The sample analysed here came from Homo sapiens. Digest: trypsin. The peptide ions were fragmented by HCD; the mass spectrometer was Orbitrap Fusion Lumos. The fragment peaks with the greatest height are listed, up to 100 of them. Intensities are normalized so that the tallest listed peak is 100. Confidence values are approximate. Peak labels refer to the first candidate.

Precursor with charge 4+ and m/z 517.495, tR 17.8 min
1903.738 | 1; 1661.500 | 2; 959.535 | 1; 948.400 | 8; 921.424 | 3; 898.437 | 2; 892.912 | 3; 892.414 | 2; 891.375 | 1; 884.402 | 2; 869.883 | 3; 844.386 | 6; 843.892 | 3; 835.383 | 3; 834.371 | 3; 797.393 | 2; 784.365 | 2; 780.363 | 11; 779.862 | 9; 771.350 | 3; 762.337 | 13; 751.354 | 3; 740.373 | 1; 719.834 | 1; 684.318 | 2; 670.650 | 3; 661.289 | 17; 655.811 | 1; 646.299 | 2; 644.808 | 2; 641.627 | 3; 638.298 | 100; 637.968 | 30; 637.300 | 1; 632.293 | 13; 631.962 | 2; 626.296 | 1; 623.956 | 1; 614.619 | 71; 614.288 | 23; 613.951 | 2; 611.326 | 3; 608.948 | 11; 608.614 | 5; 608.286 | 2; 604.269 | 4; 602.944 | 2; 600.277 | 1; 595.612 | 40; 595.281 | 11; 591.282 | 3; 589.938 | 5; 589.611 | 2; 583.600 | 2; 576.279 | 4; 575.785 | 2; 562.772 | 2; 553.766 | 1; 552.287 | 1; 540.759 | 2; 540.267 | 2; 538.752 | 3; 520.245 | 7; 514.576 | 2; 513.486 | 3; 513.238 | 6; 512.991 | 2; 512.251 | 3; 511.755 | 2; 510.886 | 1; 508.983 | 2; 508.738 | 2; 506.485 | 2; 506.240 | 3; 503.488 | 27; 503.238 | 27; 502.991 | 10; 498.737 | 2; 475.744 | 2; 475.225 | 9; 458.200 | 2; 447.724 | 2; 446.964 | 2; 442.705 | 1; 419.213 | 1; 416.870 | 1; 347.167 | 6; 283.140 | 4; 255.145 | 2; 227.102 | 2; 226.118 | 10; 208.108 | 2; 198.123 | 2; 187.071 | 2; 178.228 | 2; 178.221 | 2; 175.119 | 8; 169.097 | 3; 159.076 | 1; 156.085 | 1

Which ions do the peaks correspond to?
175.119 = y1 +R, 347.167 = y3 +GD, 475.225 = y4 +Q, 604.269 = y5 +E, 661.289 = y6 +G, 762.337 = y7 +T, 891.375 = y8 +E, 948.400 = y9 +G, 538.752 = y10^2 +K, 751.354 = y14^2, 779.862 = y15^2 +G, 520.245 = y15^3, 844.386 = y16^2 +Q[+0.9840], 892.912 = y17^2 +P, 595.612 = y17^3, 921.424 = y18^2 +G, 614.619 = y18^3, 638.298 = y19^3 +A, 670.650 = y20^3 +P, 503.238 = y20^4, 226.118 = b3 +GPA, 283.140 = b4 +G, 458.200 = y4-17, 771.350 = y15-17^2, 835.383 = y16-18^2, 884.402 = y17-17^2, 208.108 = b3-18, 198.123 = a3, 255.145 = a4, 512.991 = parent-18^4, 513.238 = parent-17^4, 159.076 = internal-TG, 169.097 = internal-PA, 187.071 = internal-Q[+0.9840]G, 227.102 = internal-PQ[+0.9840], 611.326 = internal-PRGDKG, 503.488 = y20^4 iso1, 513.486 = parent-17^4 iso1, 780.363 = y15^2 iso1

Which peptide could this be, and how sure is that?
* GPAGPQ[+0.9840]GPRGDKGETGEQGDR, 0.95